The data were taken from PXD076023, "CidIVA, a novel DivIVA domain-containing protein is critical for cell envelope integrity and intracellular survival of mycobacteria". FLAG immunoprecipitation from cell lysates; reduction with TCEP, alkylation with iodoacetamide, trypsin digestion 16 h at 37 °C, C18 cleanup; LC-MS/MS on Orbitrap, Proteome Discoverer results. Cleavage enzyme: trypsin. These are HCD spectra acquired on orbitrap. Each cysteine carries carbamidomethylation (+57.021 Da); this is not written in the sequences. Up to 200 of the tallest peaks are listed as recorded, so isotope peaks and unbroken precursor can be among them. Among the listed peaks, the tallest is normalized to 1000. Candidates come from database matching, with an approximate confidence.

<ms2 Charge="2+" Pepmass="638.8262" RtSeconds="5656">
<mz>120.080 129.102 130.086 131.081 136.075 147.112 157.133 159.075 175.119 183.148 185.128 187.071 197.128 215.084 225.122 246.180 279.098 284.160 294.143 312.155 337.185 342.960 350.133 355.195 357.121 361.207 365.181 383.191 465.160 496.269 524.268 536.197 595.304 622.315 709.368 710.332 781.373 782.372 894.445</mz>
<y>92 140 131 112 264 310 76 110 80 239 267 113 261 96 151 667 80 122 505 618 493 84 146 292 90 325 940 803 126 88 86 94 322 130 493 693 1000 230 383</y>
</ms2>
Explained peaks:
147.112,y1 +K
246.180,y2 +V
361.207,y3 +D
524.268,y4 +Y
595.304,y5 +A
710.332,y6 +D
781.373,y7 +A
894.445,y8 +L
225.122,b2 +[Gln->pyro-Glu]-QL
312.155,b3 +S
383.191,b4 +A
496.269,b5 +L
129.102,y1-H2O
130.086,y1-NH3
294.143,b3-H2O
365.181,b4-H2O
197.128,a2
284.160,a3
355.195,a4
131.081,int SA-CO
157.133,int AL-CO
159.075,int SA
185.128,int AL
187.071,int AD
279.098,int YD
350.133,int DAY
465.160,int DAYD
136.075,immonium Y
782.372,y7 iso1
Sequence: [Gln->pyro-Glu]-QLSALADAYDVK
How sure: 99%
Modifications: cyclisation to pyroglutamate on the N-terminus; Elemental formula: C57H89N13O20; Monoisotopic mass: 1275.6347 Da; Mass error: +2.5 ppm